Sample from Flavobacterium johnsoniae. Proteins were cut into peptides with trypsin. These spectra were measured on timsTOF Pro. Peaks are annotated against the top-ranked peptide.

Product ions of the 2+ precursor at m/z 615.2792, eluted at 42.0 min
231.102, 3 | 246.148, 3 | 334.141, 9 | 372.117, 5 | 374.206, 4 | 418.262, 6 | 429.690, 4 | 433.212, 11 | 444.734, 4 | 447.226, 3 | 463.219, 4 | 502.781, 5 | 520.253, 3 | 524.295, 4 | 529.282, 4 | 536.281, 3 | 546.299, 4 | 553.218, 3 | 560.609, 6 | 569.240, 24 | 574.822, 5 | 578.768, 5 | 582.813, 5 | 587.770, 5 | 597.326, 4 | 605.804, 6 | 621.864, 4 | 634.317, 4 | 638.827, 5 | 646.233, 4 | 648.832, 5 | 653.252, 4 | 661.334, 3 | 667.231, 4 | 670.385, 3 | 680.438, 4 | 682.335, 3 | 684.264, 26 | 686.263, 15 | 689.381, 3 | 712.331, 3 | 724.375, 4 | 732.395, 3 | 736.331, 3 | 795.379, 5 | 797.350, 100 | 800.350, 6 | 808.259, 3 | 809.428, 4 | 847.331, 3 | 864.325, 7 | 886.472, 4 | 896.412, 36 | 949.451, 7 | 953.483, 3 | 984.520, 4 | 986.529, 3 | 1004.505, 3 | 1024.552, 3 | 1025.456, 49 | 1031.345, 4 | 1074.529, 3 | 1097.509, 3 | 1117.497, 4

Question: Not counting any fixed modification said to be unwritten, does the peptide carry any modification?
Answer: Yes. The peptide carries the following: carbamidomethylation on C7.

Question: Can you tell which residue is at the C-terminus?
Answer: Lysine, written K.

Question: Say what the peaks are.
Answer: 334.141 is b3; 433.212 is b4; 546.299 is b5; 569.240 is y4; 667.231 is y5-NH3; 684.264 is y5; 797.350 is y6; 896.412 is y7; 1025.456 is y8

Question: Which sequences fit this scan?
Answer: GFEVLDC(cam)FDK
Confidence: 0.99

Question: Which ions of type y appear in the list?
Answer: y4, y5, y6, y7 and y8.

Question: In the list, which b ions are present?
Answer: b3, b4 and b5.

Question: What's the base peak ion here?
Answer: It is y6 at m/z 797.350: the last 6 residues (LDCFDK), charge 1+.

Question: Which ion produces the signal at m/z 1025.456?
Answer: m/z 1025.456 is y8: the last 8 residues (EVLDCFDK), charge 1+.